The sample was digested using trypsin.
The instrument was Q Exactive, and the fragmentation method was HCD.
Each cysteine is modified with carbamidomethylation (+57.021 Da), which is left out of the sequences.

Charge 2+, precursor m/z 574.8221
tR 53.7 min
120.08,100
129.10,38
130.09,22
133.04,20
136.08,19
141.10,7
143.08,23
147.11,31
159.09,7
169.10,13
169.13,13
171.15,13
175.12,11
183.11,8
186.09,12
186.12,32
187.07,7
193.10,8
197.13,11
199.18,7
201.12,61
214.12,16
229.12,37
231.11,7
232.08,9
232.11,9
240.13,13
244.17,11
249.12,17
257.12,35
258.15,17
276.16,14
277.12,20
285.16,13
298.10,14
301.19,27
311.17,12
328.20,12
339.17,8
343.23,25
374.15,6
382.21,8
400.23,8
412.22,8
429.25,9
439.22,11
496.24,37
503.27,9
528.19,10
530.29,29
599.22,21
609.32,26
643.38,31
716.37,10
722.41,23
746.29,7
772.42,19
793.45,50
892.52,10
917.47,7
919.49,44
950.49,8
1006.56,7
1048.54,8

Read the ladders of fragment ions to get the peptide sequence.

From precursor m/z 574.8221 and charge 2+, the neutral mass comes to 1147.630 Da.

From the C-terminus, the y series, with water plus one proton (19.018) as its origin:
y1 147.11: +128.09 = K
y2 276.16: +129.05 = E
y3 439.22: +163.06 = Y
y4 496.24: +57.02 = G
y5 609.32: +113.08 = L/I
y6 722.41: +113.09 = L/I
y7 793.45: +71.04 = A
y8 892.52: +99.07 = V
y9 1006.56: +114.04 = N
Going from the last y ion to the whole peptide (MH+): 142.08 = a mass that would fit A + A

Stepping through the b ions from the N-terminus, beginning from a proton (1.007):
b2 143.08: +142.07 = a mass that would fit A + A
b3 257.12: +114.04 = N

What the steps support is {142.07}NVALLGYEK; they leave the rest open. I and L are not distinguished.

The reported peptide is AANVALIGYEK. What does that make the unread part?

Gap 142.07 -> AA (142.074)
Whole peptide: calculated 1147.624 Da, measured 1147.630.

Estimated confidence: 90%
Peak identities: y1-H2O at 129.10, y1-NH3 at 130.09, Imm-Y at 136.08, b2 at 143.08, y1 at 147.11, b3 at 257.12, y2-H2O at 258.15, y2 at 276.16, internal ANV at 285.16, b4-NH3 at 339.17, y3 at 439.22, y4 at 496.24, y10-H2O++ at 530.29, y5 at 609.32, y6 at 722.41, y7 at 793.45, y8 at 892.52, y9 at 1006.56